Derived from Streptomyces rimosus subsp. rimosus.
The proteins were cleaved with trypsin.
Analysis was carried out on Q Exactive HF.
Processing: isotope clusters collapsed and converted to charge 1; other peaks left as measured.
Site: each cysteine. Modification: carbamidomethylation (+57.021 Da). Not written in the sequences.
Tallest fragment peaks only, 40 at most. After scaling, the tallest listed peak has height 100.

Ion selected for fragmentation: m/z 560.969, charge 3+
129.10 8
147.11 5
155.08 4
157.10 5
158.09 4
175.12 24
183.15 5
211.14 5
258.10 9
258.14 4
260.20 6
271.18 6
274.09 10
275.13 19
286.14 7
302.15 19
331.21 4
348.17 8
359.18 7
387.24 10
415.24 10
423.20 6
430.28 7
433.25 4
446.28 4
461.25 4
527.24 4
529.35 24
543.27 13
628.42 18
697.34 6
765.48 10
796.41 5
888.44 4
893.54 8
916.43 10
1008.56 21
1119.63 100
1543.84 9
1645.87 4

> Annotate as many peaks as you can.
  175.12 y1
  331.21 y3
  430.28 y4
  529.35 y5
  628.42 y6
  765.48 y7
  893.54 y9
  1008.56 y10
  1543.84 y15
  275.13 b2
  423.20 b8(2+)
  916.43 b9
  158.09 y1-NH3
  888.44 a9
  286.14 int. GVE

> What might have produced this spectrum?
HHGVEIN[Deamidated]GAHVVVVGR (98%)